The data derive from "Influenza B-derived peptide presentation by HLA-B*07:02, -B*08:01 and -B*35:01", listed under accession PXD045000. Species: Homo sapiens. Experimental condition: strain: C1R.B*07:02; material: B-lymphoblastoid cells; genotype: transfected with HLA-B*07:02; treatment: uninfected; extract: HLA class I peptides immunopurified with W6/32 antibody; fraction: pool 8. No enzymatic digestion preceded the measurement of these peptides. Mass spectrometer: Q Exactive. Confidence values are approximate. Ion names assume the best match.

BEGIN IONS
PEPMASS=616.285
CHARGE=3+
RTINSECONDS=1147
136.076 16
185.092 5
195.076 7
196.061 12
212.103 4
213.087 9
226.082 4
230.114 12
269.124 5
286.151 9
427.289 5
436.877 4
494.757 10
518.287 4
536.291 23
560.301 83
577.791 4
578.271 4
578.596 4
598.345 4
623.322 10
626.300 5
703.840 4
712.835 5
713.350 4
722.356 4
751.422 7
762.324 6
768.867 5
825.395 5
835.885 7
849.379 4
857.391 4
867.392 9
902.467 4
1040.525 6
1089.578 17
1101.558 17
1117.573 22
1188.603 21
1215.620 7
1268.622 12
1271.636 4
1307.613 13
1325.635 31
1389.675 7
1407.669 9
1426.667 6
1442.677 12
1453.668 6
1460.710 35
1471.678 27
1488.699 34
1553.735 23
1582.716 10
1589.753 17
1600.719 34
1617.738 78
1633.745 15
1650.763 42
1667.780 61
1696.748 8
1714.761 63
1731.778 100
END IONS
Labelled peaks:
230.114  y2 +NP
712.835  y12^2
286.151  b2 +ER
536.291  b4 +HL
623.322  b5 +S
751.422  b6 +K
577.791  b9^2 +M(ox)QQ
1268.622  b10 +N
1325.635  b11 +G
1488.699  b12 +Y
1617.738  b13 +E
1731.778  b14 +N
212.103  y2-18
213.087  y2-17
269.124  b2-17
518.287  b4-18
626.300  b10-17^2
1307.613  b11-18
1471.678  b12-17
1553.735  b13-64
1600.719  b13-17
1667.780  b14-64
1714.761  b14-17
857.391  b14-18^2
1460.710  a12
1589.753  a13
136.076  immonium Y
Call: ERHLSKM(ox)QQNGYENP
P(correct): 0.90
Formula: C76H119N25O27S; Monoisotopic mass: 1845.8428 Da; Intensity explained: 62%; Backbone bonds with an ion: 11 of 14; From protein: Amyloid-beta precursor protein (APP, P05067); Residues: 746-760; Protein's organism: Homo sapiens; Observed mass: 1845.833 Da